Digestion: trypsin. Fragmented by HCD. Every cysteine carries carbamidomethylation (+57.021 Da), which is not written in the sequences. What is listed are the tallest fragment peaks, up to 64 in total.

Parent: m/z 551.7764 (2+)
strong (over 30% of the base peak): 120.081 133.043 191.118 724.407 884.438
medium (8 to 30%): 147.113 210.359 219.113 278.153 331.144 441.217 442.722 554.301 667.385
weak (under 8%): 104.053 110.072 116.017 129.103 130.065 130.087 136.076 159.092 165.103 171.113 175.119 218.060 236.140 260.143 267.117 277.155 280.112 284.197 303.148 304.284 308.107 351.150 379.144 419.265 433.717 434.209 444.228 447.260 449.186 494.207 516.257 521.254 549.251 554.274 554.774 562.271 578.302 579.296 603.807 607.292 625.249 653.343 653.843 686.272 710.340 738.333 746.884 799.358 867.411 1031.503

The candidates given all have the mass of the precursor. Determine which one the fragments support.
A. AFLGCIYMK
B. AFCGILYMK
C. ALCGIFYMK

AFCGILYMK, listed as B. Matched b and y ions by option: 10 for A, 13 for B and 5 for C.

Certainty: 0.99
Annotated peaks: 104.05: immonium M; 120.08: immonium F; 129.10: y1-H2O; 130.09: y1-NH3; 133.04: immonium C(cam); 136.08: immonium Y; 147.11: y1; 171.11: GI internal; 191.12: a2; 218.06: CG internal; 219.11: b2; 260.14: y2-H2O; 277.16: LY internal; 278.15: y2; 280.11: FC-CO internal; 284.20: GIL internal; 308.11: FC internal; 331.14: CGI internal; 351.15: a3; 379.14: b3; 434.21: y7-NH3^2; 441.22: y3; 442.72: y7^2; 444.23: CGIL internal; 447.26: GILY internal; 516.26: y8^2; 521.25: a5; 549.25: b5; 554.30: y4; 667.39: y5; 724.41: y6; 867.41: y7-NH3; 884.44: y7; 1031.50: y8